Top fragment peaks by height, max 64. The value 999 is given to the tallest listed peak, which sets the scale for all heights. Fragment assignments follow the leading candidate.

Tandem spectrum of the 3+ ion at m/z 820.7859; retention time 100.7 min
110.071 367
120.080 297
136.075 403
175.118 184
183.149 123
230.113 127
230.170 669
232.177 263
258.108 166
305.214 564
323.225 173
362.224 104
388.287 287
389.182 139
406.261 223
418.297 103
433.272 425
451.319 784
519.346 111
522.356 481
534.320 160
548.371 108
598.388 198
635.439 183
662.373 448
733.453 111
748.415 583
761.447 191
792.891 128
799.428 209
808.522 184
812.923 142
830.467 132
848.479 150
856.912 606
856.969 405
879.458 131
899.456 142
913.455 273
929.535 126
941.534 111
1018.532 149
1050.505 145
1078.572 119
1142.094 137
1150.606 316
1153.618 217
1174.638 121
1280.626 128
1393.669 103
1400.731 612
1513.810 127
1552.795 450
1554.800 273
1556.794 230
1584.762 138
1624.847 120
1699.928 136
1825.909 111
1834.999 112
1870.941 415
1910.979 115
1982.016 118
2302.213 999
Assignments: y1 (451.319) | y2 (522.356) | y3 (635.439) | y11²⁺ (856.969) | b1 (406.261) | b2 (519.346) | b4 (748.415) | b5 (879.458) | b10 (1584.762) | b10²⁺ (792.891) | b11²⁺ (856.912) | b12 (1825.909) | b12²⁺ (913.455) | b6-NH3 (1018.532) | imm. Y (136.075) | cleaved tag (305.214)
Shortlist:
1. (+304.21)-TLNDMRQEYEQLIAK(+304.21)	almost certain
Formula: C95[13C]14H180N24[15N]4O33S
Precursor error: +0.8 ppm
Explained intensity: 33%
Protein match: Keratin, type I cytoskeletal 9 (KRT9, P35527)
Position in protein: 322-336
Organism: Homo sapiens
Observed mass: 2459.336 Da

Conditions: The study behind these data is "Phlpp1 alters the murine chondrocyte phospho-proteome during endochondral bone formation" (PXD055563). organism=Mus musculus. The sample: material: chondrocytes; extract: total protein (unenriched); fraction: 05. Digest: trypsin. The instrument used was Orbitrap Fusion Lumos.